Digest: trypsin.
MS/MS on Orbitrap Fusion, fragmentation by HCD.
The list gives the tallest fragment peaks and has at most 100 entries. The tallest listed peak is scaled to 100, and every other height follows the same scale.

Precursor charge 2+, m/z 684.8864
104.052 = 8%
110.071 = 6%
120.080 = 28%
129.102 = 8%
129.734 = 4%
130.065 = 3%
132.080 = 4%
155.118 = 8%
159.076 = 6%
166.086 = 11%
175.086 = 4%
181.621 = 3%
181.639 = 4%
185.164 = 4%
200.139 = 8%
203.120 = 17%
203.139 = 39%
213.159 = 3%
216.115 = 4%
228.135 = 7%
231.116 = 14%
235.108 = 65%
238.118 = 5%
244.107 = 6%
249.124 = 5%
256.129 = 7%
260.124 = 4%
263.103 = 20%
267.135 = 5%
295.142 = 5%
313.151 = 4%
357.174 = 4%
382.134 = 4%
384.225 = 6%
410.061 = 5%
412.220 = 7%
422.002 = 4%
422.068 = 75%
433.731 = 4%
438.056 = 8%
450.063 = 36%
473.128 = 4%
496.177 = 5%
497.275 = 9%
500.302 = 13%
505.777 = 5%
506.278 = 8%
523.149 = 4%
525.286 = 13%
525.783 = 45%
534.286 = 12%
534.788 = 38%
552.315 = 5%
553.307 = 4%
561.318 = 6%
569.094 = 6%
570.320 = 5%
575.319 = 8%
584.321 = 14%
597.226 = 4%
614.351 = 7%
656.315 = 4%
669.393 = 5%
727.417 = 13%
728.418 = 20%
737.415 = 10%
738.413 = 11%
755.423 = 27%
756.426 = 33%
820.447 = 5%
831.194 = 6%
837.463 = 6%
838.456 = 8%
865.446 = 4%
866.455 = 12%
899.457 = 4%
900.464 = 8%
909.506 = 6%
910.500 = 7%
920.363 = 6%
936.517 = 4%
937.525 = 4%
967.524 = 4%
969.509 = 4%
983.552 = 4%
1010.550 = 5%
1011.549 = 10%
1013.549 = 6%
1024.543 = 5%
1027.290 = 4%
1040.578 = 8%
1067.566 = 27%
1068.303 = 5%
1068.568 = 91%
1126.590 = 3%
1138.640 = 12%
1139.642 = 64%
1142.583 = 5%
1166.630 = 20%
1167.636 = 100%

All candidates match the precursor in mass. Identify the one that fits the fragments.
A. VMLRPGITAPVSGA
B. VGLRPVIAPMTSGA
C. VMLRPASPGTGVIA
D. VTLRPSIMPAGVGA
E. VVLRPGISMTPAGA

C
Counting the matched b and y ions gives 3 for A, 0 for B, 11 for C, 1 for D and 0 for E.

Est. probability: 99%
What each peak is: 104.052 -> imm(M) | 203.120 -> a2 | 203.139 -> y2 | 231.116 -> b2 | 238.118 -> int. PAS-18 | 256.129 -> int. PAS | 313.151 -> int. ASPG | 412.220 -> int. PGTGV | 500.302 -> b4 | 505.777 -> b10(2+) | 525.286 -> b11-18(2+) | 534.286 -> b11(2+) | 561.318 -> y12-17(2+) | 614.351 -> y7 | 737.415 -> b7-18 | 755.423 -> b7 | 909.506 -> b9 | 1010.550 -> b10 | 1067.566 -> b11 | 1138.640 -> a12 | 1166.630 -> b12